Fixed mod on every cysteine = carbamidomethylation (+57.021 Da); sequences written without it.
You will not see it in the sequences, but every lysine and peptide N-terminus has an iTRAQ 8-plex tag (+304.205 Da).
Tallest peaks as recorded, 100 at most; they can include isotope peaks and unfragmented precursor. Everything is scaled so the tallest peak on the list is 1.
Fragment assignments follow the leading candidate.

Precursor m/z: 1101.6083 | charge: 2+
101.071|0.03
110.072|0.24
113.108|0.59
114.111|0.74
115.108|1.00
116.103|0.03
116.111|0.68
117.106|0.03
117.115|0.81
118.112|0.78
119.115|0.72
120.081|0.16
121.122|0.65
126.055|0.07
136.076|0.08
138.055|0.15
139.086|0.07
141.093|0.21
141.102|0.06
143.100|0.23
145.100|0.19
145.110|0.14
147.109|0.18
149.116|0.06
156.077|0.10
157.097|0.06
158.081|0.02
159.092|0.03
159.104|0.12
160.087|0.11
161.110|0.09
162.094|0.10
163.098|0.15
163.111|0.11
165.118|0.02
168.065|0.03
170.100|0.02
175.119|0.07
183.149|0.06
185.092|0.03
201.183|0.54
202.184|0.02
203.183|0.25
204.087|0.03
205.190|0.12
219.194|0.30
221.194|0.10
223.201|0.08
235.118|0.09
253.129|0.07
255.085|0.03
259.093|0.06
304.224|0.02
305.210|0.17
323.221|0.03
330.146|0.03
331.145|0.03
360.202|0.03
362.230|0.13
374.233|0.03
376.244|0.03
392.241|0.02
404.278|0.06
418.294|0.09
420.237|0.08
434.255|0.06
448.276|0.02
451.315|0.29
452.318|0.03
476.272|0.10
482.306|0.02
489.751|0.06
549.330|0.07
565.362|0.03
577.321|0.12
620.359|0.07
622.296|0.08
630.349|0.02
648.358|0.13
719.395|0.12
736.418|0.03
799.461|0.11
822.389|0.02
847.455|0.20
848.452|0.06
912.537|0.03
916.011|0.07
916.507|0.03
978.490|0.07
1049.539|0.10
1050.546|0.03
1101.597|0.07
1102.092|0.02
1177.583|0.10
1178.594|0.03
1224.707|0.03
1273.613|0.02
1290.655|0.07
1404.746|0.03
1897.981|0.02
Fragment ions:
| m/z | ion |
|---|---|
| 101.071 | Q immonium |
| 113.108 | tag reporter |
| 114.111 | tag reporter |
| 115.108 | tag reporter |
| 116.103 | tag reporter |
| 116.111 | tag reporter |
| 117.106 | tag reporter |
| 117.115 | tag reporter |
| 118.112 | tag reporter |
| 119.115 | tag reporter |
| 121.122 | tag reporter |
| 305.210 | intact tag |
| 362.230 | b1+ |
| 448.276 | a2+ |
| 451.315 | y1+ |
| 452.318 | y1+ M+1 |
| 476.272 | b2+ |
| 549.330 | a3+ |
| 565.362 | y2+ |
| 577.321 | b3+ |
| 620.359 | a4+ |
| 630.349 | b4-H2O+ |
| 648.358 | b4+ |
| 719.395 | b5+ |
| 799.461 | y4+ |
| 847.455 | b6+ |
| 848.452 | b6+ M+1 |
| 912.537 | y5+ |
| 978.490 | b7+ |
| 1049.539 | b8+ |
| 1050.546 | b8+ M+1 |
| 1101.597 | precursor++ |
| 1102.092 | precursor++ M+1 |
| 1177.583 | b9+ |
| 1178.594 | b9+ M+1 |
| 1224.707 | y8+ |
| 1290.655 | b10+ |
Assignment: GNTAAQMAQILSFNK
Certainty: 0.99
Other candidates: none close
Calculated mass: 2201.2088 Da | Error: -3.1 ppm | From protein: Serpin B6 (SERPINB6, P35237) | Position in protein: 47-61 | Protein's organism: Homo sapiens | Residues whose order the peaks leave open: S12-F13

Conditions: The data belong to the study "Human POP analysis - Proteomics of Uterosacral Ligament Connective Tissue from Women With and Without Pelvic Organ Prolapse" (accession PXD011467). The material is from Homo sapiens. Recorded for this sample: material: uterosacral ligament connective tissue. For digestion, trypsin was used. The mass spectrometer was Q Exactive.